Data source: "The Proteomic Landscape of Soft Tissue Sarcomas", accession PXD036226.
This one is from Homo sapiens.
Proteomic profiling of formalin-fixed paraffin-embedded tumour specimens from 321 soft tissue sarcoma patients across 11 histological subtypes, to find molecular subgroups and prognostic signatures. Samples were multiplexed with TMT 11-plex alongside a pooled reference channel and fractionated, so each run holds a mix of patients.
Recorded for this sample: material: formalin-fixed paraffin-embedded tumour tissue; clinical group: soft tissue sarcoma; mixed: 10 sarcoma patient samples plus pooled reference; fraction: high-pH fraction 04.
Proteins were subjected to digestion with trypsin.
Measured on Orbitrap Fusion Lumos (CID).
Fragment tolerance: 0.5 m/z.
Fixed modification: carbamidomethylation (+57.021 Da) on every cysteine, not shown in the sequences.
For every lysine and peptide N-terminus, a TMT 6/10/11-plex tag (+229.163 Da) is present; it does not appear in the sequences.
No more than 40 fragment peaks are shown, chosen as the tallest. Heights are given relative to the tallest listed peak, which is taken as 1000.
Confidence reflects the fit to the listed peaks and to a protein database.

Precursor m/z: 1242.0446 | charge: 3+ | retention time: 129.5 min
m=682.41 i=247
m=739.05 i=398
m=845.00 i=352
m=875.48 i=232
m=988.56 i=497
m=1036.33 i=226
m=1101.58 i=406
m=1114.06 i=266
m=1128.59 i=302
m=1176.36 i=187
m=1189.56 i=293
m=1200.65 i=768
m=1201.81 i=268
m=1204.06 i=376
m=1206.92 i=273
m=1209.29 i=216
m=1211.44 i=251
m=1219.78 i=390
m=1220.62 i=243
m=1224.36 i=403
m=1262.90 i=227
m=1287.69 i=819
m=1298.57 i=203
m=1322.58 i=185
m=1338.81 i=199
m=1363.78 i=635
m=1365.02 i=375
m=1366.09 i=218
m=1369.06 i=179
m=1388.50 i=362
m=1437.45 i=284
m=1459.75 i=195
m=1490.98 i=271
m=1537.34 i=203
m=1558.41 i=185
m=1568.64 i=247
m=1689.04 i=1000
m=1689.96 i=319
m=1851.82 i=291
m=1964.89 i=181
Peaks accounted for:
m/z 1363.78: y8
m/z 682.41: y8++
m/z 739.05: y9++ +I
m/z 1689.04: y11 +PD
m/z 845.00: y11++
m/z 1114.06: y15++
m/z 1262.90: y18++ +SPL
m/z 1369.06: y20++ +LV
m/z 1568.64: y24++
m/z 1101.58: b8
m/z 1200.65: b9 +V
m/z 1287.69: b10 +S
m/z 1537.34: b23++
m/z 1459.75: y9-NH3
m/z 875.48: b6 or y19+++
m/z 988.56: b7 or y22+++
m/z 1201.81: b9 isotope
m/z 1689.96: y11 isotope
Top candidate: IMDATNILVSPLVYLYPDIPKEEAFGK, near certain
Formula: C166[13C]12H282N33[15N]3O47S
Calculated monoisotopic mass: 3723.0817 Da
Share of listed intensity explained: 55%
Cleavages seen: 10 of 26
Precursor neutral mass: 3723.112 Da
Order not shown by the fragments: I1-D3, A4-I7, P11-L12, V13-Y16, P17-D18, P20-E23, A24-K27